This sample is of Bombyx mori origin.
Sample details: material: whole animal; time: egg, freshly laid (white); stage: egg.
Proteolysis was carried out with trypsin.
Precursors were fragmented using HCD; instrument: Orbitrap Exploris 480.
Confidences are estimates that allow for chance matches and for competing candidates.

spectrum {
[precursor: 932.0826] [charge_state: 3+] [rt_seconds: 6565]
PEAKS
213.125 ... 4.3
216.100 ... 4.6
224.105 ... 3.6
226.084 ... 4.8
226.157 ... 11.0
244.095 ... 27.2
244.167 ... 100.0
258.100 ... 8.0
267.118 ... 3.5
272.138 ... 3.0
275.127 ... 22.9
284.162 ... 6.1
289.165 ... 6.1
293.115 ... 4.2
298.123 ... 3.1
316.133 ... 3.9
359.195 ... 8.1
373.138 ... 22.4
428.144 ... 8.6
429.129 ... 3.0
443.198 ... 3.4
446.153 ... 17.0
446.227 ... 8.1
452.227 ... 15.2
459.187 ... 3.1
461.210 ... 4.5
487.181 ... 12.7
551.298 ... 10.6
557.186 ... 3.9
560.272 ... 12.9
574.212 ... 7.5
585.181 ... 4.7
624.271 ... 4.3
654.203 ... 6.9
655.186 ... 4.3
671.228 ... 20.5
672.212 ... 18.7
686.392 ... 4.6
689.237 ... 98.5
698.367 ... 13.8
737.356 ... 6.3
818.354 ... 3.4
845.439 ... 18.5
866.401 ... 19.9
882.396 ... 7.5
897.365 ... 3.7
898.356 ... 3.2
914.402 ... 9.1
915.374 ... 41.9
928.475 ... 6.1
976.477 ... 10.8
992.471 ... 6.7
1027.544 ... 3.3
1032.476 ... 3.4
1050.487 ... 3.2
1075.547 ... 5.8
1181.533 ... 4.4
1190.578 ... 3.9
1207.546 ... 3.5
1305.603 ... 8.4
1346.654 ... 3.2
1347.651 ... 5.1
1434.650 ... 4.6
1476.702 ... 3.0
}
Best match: HHWYLEPSM(+15.99)YES(+27.99)DVMFFVYNR 0.90
Molecular formula: C130H172N30O36S2; Calculated monoisotopic mass: 2793.1992 Da; Precursor mass error: +9.6 ppm; Neutral mass: 2793.226 Da
Ions assigned:
mz,ion
272.138,y2-NH3
275.127,b2
289.165,y2
443.198,b3-H2O
452.227,y3
461.210,b3
551.298,y4
624.271,b4
698.367,y5
737.356,b5
845.439,y6
866.401,b6
976.477,y7
1032.476,b8-H2O
1050.487,b8
1075.547,y8
1190.578,y9
1305.603,y10
1434.650,y11